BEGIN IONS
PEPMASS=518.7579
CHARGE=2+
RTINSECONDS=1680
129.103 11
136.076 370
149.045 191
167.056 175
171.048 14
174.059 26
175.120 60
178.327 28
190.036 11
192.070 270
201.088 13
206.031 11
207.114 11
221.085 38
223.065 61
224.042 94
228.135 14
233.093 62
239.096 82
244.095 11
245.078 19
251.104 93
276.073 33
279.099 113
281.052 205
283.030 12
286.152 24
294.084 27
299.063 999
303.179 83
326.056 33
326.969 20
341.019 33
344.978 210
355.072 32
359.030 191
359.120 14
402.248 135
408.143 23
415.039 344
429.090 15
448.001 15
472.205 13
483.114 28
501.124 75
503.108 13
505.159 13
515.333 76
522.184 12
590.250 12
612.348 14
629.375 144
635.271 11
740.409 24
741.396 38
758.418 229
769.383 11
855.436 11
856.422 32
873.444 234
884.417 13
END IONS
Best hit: YDENLVQR
Estimated confidence: near certain, 99%
Chemical formula: C44H69N13O16
Share of listed intensity explained: 34%
Bond coverage: 7 of 7
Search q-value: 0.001
Stretches of unproven order: none
Interpreted peaks:
Y immonium	136.076
y1	175.120
a2	251.104
b2	279.099
y2-NH3	286.152
y2	303.179
DEN internal	359.120
y3	402.248
b3	408.143
DENL internal	472.205
b4-NH3	505.159
y4	515.333
b4	522.184
y5-NH3	612.348
y5	629.375
b5	635.271
y6-H2O	740.409
y6-NH3	741.396
y6	758.418
y7-H2O	855.436
y7-NH3	856.422
y7	873.444

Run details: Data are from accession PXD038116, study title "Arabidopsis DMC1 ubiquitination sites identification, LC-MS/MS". Peptides were produced with trypsin as the protease. Source instrument: Orbitrap Fusion Lumos.